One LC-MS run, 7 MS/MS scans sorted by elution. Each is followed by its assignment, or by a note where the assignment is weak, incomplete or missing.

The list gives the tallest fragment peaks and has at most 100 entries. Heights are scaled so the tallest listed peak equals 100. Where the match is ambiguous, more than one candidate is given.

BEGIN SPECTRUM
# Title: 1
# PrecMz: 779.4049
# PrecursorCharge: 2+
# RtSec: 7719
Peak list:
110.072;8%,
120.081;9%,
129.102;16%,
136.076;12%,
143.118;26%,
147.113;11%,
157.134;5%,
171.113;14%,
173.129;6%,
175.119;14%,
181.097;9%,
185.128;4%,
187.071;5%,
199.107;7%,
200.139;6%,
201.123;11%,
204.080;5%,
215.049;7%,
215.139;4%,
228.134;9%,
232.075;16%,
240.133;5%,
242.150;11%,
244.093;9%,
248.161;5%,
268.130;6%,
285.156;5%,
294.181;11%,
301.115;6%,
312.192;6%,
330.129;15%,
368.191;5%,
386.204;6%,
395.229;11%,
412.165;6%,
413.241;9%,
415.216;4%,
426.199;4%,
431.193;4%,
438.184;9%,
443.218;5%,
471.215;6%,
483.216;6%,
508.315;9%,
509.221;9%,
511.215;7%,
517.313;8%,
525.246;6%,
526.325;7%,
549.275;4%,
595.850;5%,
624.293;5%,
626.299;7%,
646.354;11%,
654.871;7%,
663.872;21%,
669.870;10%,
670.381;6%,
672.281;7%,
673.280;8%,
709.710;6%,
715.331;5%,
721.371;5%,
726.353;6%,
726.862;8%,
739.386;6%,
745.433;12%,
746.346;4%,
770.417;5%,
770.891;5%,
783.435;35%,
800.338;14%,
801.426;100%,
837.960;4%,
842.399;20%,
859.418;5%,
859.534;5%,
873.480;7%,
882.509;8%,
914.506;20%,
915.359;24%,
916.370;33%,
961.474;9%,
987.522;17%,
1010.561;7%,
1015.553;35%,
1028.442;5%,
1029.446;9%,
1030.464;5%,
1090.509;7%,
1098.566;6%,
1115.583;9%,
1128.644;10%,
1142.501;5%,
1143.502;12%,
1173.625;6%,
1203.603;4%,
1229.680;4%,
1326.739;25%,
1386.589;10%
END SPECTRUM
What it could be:
* AC[Carbamidomethyl]PTLTLPSGQTGVR | 99%
Modifications: carbamidomethylation on C2
Molecular formula: C65H112N20O22S
Precursor mass error: -1.8 ppm
Termini: one end was not made by the enzyme
Marked peaks: 801.426 = y8, 1015.553 = y10, 1326.739 = y13, 663.872 = y13^2, 914.506 = y9, 232.075 = b2, 175.119 = y1, 294.181 = int PTL-H2O, 1128.644 = y11, 413.241 = int PTLT, 526.325 = int PTLTL, 654.871 = y13-H2O^2, 626.299 = b6-H2O, 525.246 = b5-H2O, 412.165 = b4-H2O, 739.386 = b7-H2O, 312.192 = int PTL, 386.204 = int QTGV, 204.080 = a2, 770.891 = precursor-NH3^2, 1229.680 = y12

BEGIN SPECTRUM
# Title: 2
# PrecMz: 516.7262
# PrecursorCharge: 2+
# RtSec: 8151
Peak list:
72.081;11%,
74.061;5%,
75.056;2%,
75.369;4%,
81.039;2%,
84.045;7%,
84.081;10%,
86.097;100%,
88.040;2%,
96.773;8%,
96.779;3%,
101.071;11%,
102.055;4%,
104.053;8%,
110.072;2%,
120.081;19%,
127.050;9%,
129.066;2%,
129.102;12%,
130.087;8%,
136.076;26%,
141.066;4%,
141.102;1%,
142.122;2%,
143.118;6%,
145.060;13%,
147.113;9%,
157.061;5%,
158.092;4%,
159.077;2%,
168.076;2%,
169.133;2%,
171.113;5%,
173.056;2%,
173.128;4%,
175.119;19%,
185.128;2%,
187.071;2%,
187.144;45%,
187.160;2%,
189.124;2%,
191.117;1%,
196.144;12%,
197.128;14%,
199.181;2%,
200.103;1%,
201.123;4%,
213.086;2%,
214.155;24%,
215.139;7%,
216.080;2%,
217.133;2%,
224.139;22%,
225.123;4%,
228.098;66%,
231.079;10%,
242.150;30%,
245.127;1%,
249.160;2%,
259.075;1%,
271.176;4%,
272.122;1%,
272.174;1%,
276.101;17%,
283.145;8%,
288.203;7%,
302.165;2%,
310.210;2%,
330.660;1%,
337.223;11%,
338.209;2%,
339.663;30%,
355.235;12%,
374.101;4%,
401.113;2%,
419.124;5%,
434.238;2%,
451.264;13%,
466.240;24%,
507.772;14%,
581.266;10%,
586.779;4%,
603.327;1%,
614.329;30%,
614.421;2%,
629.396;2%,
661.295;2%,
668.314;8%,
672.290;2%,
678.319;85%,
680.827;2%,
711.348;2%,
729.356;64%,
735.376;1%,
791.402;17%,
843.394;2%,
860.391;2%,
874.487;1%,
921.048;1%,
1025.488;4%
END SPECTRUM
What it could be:
* [Carbamidomethyl]-DMDYYLR | 75%
* D[Carbamidomethyl]MDYYLR | 10%
Marked peaks (top candidate): 86.097 = immonium L/I, 729.356 = y5, 614.329 = y4, 136.076 = immonium Y, 175.119 = y1, 276.101 = a2, 451.264 = y3, 145.060 = a1, 104.053 = immonium M, 288.203 = y2, 419.124 = b3, 271.176 = y2-NH3, 158.092 = y1-NH3, 860.391 = y6, 88.040 = immonium D, 173.056 = b1, 434.238 = y3-NH3, 401.113 = b3-H2O, 711.348 = y5-H2O

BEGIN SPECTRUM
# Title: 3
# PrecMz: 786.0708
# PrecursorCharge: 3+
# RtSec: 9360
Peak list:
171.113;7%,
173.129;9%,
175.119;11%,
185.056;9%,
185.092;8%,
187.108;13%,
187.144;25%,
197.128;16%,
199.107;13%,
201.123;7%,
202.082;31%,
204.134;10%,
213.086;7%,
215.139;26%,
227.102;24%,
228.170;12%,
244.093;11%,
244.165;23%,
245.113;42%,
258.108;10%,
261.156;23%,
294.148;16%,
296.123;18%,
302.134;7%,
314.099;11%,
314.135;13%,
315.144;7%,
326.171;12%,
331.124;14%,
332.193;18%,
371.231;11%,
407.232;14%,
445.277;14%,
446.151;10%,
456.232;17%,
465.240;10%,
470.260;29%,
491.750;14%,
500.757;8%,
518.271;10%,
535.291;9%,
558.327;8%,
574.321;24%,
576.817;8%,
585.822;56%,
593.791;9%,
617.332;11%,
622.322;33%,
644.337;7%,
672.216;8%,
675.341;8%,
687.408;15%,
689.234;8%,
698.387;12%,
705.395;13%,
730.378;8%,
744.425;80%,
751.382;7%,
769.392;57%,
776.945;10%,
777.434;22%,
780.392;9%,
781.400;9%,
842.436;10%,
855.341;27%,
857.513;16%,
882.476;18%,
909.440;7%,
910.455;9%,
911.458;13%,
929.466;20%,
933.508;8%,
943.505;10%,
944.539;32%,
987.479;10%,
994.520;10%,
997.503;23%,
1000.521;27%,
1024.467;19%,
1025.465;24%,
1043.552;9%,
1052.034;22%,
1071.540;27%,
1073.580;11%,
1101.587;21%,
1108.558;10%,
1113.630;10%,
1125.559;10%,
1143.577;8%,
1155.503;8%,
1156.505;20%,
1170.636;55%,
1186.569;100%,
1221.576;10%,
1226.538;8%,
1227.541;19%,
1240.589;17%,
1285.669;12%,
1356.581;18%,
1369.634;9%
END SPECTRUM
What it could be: unassigned

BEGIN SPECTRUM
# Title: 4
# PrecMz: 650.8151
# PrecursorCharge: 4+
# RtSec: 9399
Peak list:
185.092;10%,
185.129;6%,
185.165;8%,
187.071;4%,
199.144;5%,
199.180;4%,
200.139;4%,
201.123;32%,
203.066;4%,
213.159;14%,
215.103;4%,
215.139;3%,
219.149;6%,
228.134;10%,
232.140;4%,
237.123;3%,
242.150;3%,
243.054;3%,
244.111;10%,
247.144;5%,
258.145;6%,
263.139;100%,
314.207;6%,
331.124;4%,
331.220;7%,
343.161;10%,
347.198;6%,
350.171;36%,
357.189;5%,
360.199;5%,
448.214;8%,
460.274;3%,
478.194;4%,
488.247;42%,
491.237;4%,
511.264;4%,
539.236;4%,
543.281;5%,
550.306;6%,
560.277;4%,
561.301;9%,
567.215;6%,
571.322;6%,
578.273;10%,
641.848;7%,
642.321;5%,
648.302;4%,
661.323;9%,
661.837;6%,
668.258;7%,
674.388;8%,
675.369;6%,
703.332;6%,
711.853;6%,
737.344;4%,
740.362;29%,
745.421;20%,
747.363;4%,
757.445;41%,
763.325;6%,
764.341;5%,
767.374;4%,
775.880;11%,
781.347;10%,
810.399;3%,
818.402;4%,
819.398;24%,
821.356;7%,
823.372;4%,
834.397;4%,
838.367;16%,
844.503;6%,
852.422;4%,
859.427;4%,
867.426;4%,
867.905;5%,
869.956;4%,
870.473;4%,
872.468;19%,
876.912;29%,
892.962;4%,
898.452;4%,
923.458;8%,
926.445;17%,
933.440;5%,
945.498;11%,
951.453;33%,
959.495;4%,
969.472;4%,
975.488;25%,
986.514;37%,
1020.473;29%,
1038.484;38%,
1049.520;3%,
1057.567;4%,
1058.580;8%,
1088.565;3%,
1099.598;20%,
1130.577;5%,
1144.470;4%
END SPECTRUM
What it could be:
* GLSDQFVVDSAGTGGWHVGNPADRR at M+2 | 98%
Modifications: none
Molecular formula: C111H168N36O37
Marked peaks: 876.912 = y17^2, 740.362 = y14^2, 819.398 = y16^2, 926.445 = y18^2, 775.880 = y15^2, 661.323 = y12^2, 331.220 = y2, 258.145 = b3, 703.332 = y13-NH3^2, 711.853 = y13^2, 867.905 = y17-H2O^2, 747.363 = b7, 511.264 = y9^2, 648.302 = b6, 767.374 = y15-NH3^2, 1049.520 = y20^2, 810.399 = y16-H2O^2

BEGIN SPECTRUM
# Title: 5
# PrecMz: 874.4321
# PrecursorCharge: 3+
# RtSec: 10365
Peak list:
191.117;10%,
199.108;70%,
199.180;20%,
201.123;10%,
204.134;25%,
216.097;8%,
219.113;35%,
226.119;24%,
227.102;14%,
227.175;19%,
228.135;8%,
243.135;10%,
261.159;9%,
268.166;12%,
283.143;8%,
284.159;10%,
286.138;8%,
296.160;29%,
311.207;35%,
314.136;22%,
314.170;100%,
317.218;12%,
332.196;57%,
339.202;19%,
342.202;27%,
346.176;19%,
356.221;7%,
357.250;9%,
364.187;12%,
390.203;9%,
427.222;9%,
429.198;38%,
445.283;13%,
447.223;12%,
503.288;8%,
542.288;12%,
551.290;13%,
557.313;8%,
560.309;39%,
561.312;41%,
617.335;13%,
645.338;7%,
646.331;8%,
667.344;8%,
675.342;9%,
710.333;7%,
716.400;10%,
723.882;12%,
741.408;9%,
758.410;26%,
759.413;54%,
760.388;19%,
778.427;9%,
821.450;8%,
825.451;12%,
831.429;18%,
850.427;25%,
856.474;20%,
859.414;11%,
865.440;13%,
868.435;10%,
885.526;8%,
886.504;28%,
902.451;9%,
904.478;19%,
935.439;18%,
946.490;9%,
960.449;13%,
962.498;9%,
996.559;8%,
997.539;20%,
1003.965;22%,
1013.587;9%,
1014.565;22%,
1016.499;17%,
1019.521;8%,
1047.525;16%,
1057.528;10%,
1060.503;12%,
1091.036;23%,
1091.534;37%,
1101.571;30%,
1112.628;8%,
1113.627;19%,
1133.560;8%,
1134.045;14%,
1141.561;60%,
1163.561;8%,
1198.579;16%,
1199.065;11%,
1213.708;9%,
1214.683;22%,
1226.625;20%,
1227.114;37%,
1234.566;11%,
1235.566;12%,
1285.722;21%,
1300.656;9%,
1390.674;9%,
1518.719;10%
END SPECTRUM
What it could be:
* APGITSGN[Deamidated]DSAPLRGDAYVTFGLGQR | 25%
* APGITSGNDSAPLRGDAYVTFGLGQR at M+1 | 10%
Marked peaks (top candidate): 1091.534 = y21^2, 1227.114 = y24^2, 311.207 = a4, 226.119 = b3, 1226.625 = y11, 904.478 = y17^2, 339.202 = b4, 1198.579 = y23^2, 825.451 = y15^2, 868.435 = precursor-H2O^3, 778.427 = y7, 1133.560 = y22-NH3^2, 1019.521 = y19^2

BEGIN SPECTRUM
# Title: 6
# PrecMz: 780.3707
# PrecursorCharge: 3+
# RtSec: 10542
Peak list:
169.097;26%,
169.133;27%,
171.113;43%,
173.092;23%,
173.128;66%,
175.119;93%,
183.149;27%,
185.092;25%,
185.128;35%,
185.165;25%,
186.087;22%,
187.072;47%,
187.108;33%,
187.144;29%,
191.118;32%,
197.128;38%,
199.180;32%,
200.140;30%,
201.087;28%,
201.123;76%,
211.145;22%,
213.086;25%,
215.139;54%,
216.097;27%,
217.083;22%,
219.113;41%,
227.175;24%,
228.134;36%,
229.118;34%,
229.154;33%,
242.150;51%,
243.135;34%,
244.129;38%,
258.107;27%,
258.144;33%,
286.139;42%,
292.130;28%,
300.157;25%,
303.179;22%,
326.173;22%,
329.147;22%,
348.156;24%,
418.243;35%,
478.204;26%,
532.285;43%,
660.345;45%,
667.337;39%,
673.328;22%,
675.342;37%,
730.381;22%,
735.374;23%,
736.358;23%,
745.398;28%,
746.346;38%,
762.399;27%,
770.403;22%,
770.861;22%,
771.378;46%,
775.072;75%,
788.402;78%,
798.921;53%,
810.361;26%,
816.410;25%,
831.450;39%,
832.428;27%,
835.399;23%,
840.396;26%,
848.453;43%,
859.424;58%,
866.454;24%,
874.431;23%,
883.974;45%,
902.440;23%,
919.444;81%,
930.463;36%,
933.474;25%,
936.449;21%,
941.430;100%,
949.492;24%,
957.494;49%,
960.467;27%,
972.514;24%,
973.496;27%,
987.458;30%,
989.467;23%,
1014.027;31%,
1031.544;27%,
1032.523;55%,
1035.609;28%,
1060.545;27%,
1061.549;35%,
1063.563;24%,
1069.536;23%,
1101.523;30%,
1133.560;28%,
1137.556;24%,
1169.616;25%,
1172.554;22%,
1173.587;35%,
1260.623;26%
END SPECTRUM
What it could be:
* QYWPLSGEGDATLMQQTQQR at M+2 | 99%
Modifications: none
Molecular formula: C100H153N29O34S
Marked peaks: 175.119 = y1, 919.444 = y7, 788.402 = y6, 1032.523 = y8, 771.378 = y6-NH3, 660.345 = y5, 532.285 = y4, 930.463 = y17^2, 292.130 = b2, 478.204 = b3, 303.179 = y2

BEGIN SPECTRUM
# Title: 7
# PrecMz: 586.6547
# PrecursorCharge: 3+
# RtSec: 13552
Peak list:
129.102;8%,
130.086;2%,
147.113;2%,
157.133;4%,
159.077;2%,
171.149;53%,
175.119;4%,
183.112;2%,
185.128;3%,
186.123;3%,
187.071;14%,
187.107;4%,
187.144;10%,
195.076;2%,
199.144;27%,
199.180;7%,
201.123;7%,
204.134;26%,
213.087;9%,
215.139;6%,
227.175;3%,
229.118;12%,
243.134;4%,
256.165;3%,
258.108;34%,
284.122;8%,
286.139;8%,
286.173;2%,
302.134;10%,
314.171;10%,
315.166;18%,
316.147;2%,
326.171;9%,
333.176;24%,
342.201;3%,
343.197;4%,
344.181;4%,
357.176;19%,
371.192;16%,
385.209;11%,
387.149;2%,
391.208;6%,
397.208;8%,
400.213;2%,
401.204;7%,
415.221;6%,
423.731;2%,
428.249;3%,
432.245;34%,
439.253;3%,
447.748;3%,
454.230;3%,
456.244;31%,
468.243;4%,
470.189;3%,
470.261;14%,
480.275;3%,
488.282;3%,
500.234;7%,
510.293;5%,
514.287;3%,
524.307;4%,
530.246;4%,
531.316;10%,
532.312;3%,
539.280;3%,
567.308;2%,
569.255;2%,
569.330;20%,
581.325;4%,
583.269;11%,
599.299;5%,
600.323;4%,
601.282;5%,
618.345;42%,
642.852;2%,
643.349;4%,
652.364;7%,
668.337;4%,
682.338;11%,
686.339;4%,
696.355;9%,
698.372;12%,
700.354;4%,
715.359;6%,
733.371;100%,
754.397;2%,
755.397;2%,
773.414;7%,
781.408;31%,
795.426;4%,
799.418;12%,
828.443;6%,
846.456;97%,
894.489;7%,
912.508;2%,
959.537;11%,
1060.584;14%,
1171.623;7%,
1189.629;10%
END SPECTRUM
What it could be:
* VVDAAIETIIDSVVEGK | 99%
Modifications: none
Molecular formula: C77H132N18O28
Precursor mass error: -2.0 ppm
Termini: one end was not made by the enzyme
Marked peaks: 733.371 = y7, 846.456 = y8, 171.149 = a2, 618.345 = y6, 258.108 = int DAA, 432.245 = y4, 781.408 = b8-H2O, 456.244 = b5, 199.144 = b2, 204.134 = y2, 333.176 = y3, 569.330 = b6, 357.176 = int VDAA, 315.166 = y3-H2O, 371.192 = int DAAI, 1060.584 = y10, 187.071 = int DA, 698.372 = b7, 229.118 = int ID, 799.418 = b8, 385.209 = b4, 959.537 = y9, 314.171 = b3, 531.316 = y5, 187.144 = int TI-CO, 1189.629 = y11, 302.134 = int DSV, 326.171 = int IET-H2O, 286.139 = int VDA, 129.102 = y1-H2O, 284.122 = int DSV-H2O, 401.204 = int DSVV, 1171.623 = y11-H2O, 894.489 = b9-H2O, 201.123 = int ID-CO, 199.180 = int II-CO, 215.139 = int TI, 828.443 = y8-H2O, 415.221 = y4-NH3, 715.359 = y7-H2O, 643.349 = y12-NH3^2, 243.134 = int IE, 344.181 = int IET, 157.133 = int AI-CO, 187.107 = y2-NH3, 185.128 = int AI, 256.165 = int AAI, 480.275 = y9^2, 342.201 = int IID, 227.175 = int II, 428.249 = a5, 186.123 = y2-H2O, 514.287 = y5-NH3, 316.147 = y3-NH3, 147.113 = y1, 130.086 = y1-NH3, 286.173 = a3, 423.731 = y8^2, 912.508 = b9, 642.852 = y12-H2O^2, 159.077 = int DA-CO

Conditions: Experimental condition: organism: Synechococcus; treatment: cyanophage infection. Proteins were proteolysed with trypsin. The spectra come from Q Exactive, and fragmentation was by HCD.